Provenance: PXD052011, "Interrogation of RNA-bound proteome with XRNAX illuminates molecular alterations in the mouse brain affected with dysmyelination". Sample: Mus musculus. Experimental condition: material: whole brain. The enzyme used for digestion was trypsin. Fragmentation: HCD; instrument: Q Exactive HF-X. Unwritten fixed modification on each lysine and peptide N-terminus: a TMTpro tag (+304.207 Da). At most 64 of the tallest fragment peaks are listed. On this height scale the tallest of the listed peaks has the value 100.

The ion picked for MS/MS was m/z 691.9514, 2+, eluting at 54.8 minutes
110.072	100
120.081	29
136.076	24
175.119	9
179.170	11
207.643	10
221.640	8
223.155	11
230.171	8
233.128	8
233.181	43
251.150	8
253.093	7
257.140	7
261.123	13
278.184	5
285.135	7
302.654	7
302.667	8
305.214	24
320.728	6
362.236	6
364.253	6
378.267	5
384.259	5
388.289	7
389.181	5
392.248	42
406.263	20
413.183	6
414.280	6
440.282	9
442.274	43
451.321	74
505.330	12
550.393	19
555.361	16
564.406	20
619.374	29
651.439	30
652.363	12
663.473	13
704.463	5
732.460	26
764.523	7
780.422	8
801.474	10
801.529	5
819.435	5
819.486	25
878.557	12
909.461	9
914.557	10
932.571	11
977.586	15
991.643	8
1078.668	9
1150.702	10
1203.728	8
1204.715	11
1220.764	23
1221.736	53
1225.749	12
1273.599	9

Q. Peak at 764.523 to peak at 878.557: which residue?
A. The separation is 114.034, consistent with asparagine (N) at residue mass 114.043.

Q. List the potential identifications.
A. SLNLSLK [near certain]

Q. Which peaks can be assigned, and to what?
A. cleaved tag (305.214), a_1 (364.253), b_1 (392.248), y_1 (451.321), b_2 (505.330), y_2 (564.406), b_3 (619.374), y_3 (651.439), a_4 (704.463), b_4 (732.460), y_4 (764.523), b_5-H2O (801.474), b_5 (819.486), y_5 (878.557), b_6-H2O (914.557), b_6 (932.571), y_6 (991.643)
Further peaks fit a co-eluting peptide: SPYQEFTDHLVK, charge 3, m/z 691.39; its peaks: y_2 (550.393), b_3 (652.363), y_3 (663.473), b_4 (780.422), b_5 (909.461)